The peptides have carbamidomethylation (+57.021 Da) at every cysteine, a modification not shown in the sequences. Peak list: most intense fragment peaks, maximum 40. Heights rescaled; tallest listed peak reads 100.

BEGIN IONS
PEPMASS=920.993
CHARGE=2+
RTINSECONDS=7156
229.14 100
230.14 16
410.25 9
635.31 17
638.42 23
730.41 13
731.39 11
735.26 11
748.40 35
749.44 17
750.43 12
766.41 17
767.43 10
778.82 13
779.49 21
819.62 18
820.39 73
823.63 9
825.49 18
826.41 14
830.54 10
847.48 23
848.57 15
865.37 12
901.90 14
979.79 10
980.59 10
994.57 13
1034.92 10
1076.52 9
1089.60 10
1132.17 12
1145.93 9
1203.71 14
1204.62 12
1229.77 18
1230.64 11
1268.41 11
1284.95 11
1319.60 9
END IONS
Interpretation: TYQELLVNQNPIAQPL
Match probability: 90%
Competing matches: n/a
Modified residues: none
Elemental formula: C83H133N21O26
Monoisotopic mass: 1839.9731 Da
Share of listed intensity explained: 45%
Cleavages seen: 6 of 15
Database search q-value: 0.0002
From protein: H/ACA ribonucleoprotein complex subunit 2 (NHP2, Q9NX24)
Position in protein: 23-38
Measured neutral mass: 1839.971 Da
Cleavage: one end was not made by the enzyme
Fragment assignments:
m/z 229.14: y2
m/z 638.42: y6
m/z 994.57: y9
m/z 635.31: b5
m/z 748.40: b6
m/z 847.48: b7
m/z 1089.60: b9
m/z 1203.71: b10
m/z 410.25: y4-H2O
m/z 730.41: b6-H2O
m/z 830.54: b7-NH3
m/z 749.44: b6 13C
m/z 848.57: b7 13C
m/z 1204.62: b10 13C

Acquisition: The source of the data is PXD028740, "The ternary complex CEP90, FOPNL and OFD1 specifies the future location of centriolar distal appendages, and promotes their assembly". Sample species: Homo sapiens. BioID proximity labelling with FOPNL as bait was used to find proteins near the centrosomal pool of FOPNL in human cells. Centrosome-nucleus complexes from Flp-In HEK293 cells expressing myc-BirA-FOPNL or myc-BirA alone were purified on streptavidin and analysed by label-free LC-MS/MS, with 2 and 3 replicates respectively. The sample: strain: HEK293 Flp-In T-REx; material: centrosome-nucleus complexes; extract: streptavidin pull-down (BioID). Digest: trypsin. Mass spectrometer: Orbitrap Fusion. Fragmentation method: CID. The fragment scans are low resolution (about ±0.5 m/z).